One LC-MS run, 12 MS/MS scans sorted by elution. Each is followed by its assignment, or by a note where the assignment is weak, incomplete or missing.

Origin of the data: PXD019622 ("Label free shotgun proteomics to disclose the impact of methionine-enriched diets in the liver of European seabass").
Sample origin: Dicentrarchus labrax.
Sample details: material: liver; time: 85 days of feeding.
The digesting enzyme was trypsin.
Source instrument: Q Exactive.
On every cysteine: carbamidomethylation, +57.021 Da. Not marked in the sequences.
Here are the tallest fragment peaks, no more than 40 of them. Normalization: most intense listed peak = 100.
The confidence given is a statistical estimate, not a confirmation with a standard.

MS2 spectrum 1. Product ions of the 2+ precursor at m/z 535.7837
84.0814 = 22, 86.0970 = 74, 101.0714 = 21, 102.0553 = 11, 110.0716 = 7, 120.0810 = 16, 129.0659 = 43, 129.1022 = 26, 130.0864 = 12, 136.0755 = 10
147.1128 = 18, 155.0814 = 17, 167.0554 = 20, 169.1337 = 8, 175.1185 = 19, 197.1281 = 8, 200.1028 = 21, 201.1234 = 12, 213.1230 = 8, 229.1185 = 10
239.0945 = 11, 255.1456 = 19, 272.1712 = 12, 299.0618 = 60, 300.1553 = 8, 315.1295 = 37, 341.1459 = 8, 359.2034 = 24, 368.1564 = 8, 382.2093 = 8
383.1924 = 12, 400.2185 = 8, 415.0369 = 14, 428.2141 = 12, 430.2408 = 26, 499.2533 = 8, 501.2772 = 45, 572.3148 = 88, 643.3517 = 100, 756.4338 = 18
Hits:
1) GAADLAAAASPR: 75%
Precursor neutral mass: 1069.553 Da
Labelled peaks:
175.1185	y1
272.1712	y2
359.2034	y3
430.2408	y4
501.2772	y5
572.3148	y6
643.3517	y7
756.4338	y8
129.0659	b2
200.1028	b3
315.1295	b4
428.2141	b5
499.2533	b6
255.1456	y2-NH3
101.0714	a2
400.2185	a5
201.1234	int. DL-CO
229.1185	int. DL
300.1553	int. ADL
86.0970	imm(L/I)

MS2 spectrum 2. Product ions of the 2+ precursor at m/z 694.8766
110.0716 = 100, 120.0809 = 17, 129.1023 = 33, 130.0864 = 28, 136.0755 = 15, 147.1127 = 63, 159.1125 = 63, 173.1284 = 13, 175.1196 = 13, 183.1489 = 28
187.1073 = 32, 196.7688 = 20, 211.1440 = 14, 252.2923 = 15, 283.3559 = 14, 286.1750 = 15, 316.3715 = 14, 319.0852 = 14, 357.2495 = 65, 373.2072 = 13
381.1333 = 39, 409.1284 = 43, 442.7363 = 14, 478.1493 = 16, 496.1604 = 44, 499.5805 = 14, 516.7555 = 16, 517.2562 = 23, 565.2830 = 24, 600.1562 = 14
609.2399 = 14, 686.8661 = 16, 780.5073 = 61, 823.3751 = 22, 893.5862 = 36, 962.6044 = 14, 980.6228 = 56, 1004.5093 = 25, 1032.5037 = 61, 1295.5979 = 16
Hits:
1) CQ(-17.03)HSLGRPLPLK: 75%
Precursor neutral mass: 1387.739 Da
Labelled peaks:
147.1127	y1
357.2495	y3
780.5073	y7
893.5862	y8
980.6228	y9
409.1284	b3
496.1604	b4
609.2399	b5
1032.5037	b9
516.7555	b9^2
565.2830	b10^2
129.1023	y1-H2O
130.0864	y1-NH3
962.6044	y9-H2O
478.1493	b4-H2O
381.1333	a3
1004.5093	a9
183.1489	int. PL-CO
211.1440	int. PL
110.0716	imm(H)

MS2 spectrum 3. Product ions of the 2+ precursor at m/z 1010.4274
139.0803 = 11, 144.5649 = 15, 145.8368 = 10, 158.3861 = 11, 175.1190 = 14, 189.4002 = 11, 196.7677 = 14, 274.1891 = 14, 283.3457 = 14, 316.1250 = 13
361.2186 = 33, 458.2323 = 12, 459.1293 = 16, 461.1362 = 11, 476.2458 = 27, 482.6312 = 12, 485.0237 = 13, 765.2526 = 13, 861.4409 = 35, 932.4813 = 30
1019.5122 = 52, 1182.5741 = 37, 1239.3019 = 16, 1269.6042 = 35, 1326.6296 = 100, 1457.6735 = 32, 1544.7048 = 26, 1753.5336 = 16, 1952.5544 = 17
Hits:
1) SCGGNSMGSYSASQGIDSVR: 99%
Intensity explained: 72%; Cleavages seen: 12 of 19; Precursor neutral mass: 2018.840 Da
Labelled peaks:
175.1190	y1
274.1891	y2
361.2186	y3
476.2458	y4
861.4409	y8
932.4813	y9
1019.5122	y10
1182.5741	y11
1269.6042	y12
1326.6296	y13
1457.6735	y14
1544.7048	y15
458.2323	y4-H2O
459.1293	b5-NH3
316.1250	int. GGNS

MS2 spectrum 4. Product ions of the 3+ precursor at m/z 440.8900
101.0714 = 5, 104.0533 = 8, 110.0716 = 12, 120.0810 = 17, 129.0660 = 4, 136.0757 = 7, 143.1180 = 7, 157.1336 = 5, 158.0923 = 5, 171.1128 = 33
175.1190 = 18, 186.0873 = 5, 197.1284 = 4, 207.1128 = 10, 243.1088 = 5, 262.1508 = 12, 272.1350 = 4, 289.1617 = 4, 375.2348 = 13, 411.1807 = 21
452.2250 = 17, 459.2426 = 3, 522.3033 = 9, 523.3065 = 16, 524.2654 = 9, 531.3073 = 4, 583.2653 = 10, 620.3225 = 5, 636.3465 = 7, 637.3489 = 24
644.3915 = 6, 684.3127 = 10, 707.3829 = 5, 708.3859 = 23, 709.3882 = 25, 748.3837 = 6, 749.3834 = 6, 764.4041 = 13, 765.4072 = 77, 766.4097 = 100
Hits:
1) CLHIITMYNR: 99%
Intensity explained: 26%; Cleavages seen: 7 of 9; Precursor neutral mass: 1319.648 Da
Labelled peaks:
175.1190	y1
289.1617	y2
452.2250	y3
583.2653	y4
684.3127	y5
411.1807	b3
524.2654	b4
637.3489	b5
158.0923	y1-NH3
272.1350	y2-NH3
104.0533	imm(M)
110.0716	imm(H)
136.0757	imm(Y)

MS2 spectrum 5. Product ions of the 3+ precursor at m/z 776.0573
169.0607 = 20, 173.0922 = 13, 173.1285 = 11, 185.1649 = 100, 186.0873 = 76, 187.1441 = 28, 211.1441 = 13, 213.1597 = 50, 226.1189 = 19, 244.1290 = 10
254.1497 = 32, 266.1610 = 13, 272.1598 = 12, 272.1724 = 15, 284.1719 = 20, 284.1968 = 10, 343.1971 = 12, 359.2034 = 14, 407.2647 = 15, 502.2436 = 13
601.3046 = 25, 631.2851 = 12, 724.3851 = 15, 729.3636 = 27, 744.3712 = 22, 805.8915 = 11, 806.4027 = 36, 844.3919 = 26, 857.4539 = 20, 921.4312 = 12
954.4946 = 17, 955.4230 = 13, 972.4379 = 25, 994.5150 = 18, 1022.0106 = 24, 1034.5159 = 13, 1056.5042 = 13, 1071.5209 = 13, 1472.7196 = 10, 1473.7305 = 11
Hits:
1) IVATAVCHSDLYHLLESMHK selected as M+2: 90%
Intensity explained: 46%; Cleavages seen: 9 of 19; Precursor neutral mass: 2325.150 Da (M+2 peak)
Labelled peaks:
284.1719	y2
502.2436	y4
631.2851	y5
744.3712	y6
857.4539	y7
994.5150	y8
1472.7196	y12
1056.5042	y18^2
213.1597	b2
284.1968	b3
266.1610	y2-H2O
185.1649	a2
226.1189	int. ATA-H2O
244.1290	int. ATA
254.1497	int. VAT-H2O
272.1598	int. VAT
343.1971	int. VATA
1473.7305	y12 13C

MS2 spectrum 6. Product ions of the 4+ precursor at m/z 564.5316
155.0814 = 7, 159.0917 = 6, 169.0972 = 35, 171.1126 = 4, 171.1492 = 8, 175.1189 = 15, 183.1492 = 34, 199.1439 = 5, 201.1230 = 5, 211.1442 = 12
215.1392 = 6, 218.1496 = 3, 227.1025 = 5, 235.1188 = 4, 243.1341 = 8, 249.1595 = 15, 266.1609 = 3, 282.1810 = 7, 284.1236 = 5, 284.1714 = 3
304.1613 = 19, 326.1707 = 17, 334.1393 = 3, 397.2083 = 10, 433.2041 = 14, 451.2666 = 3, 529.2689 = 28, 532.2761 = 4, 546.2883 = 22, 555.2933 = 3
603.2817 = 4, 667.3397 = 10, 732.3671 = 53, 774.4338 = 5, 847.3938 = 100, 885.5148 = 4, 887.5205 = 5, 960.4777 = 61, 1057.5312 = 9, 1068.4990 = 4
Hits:
1) VVFGEPIAAGLGTDGTHYWHK: 45%
Precursor neutral mass: 2254.097 Da
Labelled peaks:
284.1714	y2
199.1439	b2
532.2761	b5
266.1609	y2-H2O
171.1492	a2
159.0917	imm(W)

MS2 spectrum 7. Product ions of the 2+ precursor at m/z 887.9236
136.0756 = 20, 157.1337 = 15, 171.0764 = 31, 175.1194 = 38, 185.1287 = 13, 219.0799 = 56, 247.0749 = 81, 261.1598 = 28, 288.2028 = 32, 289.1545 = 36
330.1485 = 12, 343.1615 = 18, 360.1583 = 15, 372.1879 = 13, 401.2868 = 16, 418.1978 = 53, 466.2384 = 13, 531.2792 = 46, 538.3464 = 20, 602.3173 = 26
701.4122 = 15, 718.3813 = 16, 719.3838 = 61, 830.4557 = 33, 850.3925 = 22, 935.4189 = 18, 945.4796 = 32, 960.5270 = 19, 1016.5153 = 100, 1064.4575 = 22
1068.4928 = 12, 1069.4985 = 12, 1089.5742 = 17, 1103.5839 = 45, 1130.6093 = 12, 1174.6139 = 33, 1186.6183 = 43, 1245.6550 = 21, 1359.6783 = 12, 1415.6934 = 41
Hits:
1) DMLGGN(+0.98)GIADEYHIIR: 95%
Intensity explained: 50%; Cleavages seen: 11 of 15; Precursor neutral mass: 1773.833 Da
Labelled peaks:
175.1194	y1
288.2028	y2
401.2868	y3
538.3464	y4
701.4122	y5
830.4557	y6
945.4796	y7
1016.5153	y8
1186.6183	y10
1415.6934	y13
247.0749	b2
360.1583	b3
219.0799	a2
157.1337	int. IA-CO
185.1287	int. IA
343.1615	int. LGGN(+0.98)
136.0756	imm(Y)

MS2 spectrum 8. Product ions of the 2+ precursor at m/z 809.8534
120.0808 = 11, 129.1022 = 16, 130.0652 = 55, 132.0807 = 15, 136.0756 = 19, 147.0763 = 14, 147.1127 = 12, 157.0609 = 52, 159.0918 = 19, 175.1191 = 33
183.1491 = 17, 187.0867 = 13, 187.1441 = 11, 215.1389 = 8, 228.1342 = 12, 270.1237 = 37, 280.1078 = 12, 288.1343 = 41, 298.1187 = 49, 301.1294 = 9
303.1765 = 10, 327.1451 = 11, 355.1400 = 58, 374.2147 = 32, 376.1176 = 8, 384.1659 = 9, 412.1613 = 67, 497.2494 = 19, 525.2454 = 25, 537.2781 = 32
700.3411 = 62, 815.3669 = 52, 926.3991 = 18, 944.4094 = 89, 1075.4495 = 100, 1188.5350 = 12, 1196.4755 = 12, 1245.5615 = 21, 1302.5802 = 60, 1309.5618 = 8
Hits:
1) EWGGLMEDYYAQR selected as M+1: 99%
Intensity explained: 71%; Cleavages seen: 11 of 12; Precursor neutral mass: 1617.692 Da (M+1 peak)
Labelled peaks:
175.1191	y1
303.1765	y2
374.2147	y3
537.2781	y4
700.3411	y5
815.3669	y6
944.4094	y7
1075.4495	y8
1188.5350	y9
1245.5615	y10
1302.5802	y11
926.3991	y7-H2O
298.1187	b2-H2O
355.1400	b3-H2O
412.1613	b4-H2O
525.2454	b5-H2O
288.1343	a2
228.1342	int. GGL
301.1294	int. WGG
376.1176	int. MED
136.0756	imm(Y)
159.0918	imm(W)

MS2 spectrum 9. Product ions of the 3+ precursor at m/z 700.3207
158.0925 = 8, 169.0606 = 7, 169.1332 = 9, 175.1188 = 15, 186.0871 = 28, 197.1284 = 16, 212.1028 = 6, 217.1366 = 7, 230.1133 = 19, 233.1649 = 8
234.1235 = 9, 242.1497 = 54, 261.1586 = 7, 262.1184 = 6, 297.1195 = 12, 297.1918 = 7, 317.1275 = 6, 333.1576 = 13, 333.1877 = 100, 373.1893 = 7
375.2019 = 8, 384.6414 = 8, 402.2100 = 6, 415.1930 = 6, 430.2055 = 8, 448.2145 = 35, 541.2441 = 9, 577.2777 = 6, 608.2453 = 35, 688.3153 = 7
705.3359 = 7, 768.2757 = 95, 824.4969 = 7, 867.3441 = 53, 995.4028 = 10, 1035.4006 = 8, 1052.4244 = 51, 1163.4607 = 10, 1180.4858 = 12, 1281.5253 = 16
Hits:
1) GALMANFLTQGQVCCN(+0.98)GTR: 99%
Intensity explained: 90%; Cleavages seen: 13 of 18; Precursor neutral mass: 2097.940 Da
Labelled peaks:
175.1188	y1
333.1877	y3
448.2145	y4
608.2453	y5
768.2757	y6
384.6414	y6^2
867.3441	y7
995.4028	y8
1052.4244	y9
1180.4858	y10
1281.5253	y11
242.1497	b3
373.1893	b4
705.3359	b7
158.0925	y1-NH3
430.2055	y4-H2O
1035.4006	y9-NH3
1163.4607	y10-NH3
541.2441	b6-NH3
688.3153	b7-NH3
186.0871	int. AN
212.1028	int. TQ-H2O
230.1133	int. TQ
233.1649	int. FL-CO
234.1235	int. NF-CO
261.1586	int. FL
262.1184	int. NF
317.1275	int. MAN
333.1576	int. ANF
375.2019	int. NFL
415.1930	int. TQGQ

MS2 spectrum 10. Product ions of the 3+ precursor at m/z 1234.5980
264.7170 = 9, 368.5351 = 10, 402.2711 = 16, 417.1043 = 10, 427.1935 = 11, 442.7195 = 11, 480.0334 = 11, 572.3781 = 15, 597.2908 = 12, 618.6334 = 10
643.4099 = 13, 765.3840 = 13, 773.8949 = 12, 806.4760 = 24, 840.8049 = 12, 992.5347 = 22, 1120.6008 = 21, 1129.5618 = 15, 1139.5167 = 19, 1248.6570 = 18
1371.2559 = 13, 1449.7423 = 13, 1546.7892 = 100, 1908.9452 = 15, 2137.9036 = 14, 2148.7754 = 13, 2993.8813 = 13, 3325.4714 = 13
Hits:
1) QLEKDLCELTGYDNISFQPNSGAQGEYAGLAAIK selected as M+1: 85%
Intensity explained: 67%; Cleavages seen: 11 of 33; Precursor neutral mass: 3700.772 Da (M+1 peak)
Labelled peaks:
402.2711	y4
572.3781	y6
643.4099	y7
806.4760	y8
992.5347	y10
1120.6008	y11
1248.6570	y13
1449.7423	y15
1546.7892	y16
773.8949	y16^2
1908.9452	y19
1129.5618	b9
765.3840	y16-NH3^2
597.2908	b5-NH3
427.1935	int. QPNS

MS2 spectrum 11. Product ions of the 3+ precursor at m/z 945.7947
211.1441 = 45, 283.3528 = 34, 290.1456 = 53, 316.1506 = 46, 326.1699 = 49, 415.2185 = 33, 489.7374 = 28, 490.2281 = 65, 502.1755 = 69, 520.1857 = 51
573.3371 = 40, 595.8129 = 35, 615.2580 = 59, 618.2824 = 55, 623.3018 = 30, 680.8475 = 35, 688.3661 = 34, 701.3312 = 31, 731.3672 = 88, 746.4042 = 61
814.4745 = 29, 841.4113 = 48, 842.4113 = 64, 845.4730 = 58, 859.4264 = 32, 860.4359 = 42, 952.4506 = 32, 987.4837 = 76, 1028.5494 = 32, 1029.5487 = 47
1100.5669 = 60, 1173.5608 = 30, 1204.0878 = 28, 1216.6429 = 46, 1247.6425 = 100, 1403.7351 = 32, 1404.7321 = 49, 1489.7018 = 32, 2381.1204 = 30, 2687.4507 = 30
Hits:
1) CQ(-17.03)FTLKPLSDCVGVFLQQLQAEDR: 70%
Precursor neutral mass: 2834.362 Da
Labelled peaks:
290.1456	y2
490.2281	y4
618.2824	y5
731.3672	y6
859.4264	y7
987.4837	y8
1100.5669	y9
1247.6425	y10
1403.7351	y12
520.1857	b4
1173.5608	b10
841.4113	y7-H2O
502.1755	b4-H2O
615.2580	b5-H2O
211.1441	int. PL
316.1506	int. LSD
1404.7321	y12 13C

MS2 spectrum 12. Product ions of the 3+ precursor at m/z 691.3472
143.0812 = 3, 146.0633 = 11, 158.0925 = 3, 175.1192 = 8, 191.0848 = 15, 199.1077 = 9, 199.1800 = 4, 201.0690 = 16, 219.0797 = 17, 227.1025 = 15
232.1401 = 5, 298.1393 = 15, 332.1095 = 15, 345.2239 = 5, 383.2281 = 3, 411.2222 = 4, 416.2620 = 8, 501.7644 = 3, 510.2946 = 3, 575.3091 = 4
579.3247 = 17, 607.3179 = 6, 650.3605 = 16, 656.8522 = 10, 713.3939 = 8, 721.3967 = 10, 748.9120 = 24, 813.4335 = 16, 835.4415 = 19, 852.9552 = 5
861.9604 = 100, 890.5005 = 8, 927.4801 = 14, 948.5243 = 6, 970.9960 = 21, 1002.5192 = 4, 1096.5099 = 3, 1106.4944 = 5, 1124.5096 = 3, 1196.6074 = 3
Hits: no peptide assigned
Precursor neutral mass: 2071.020 Da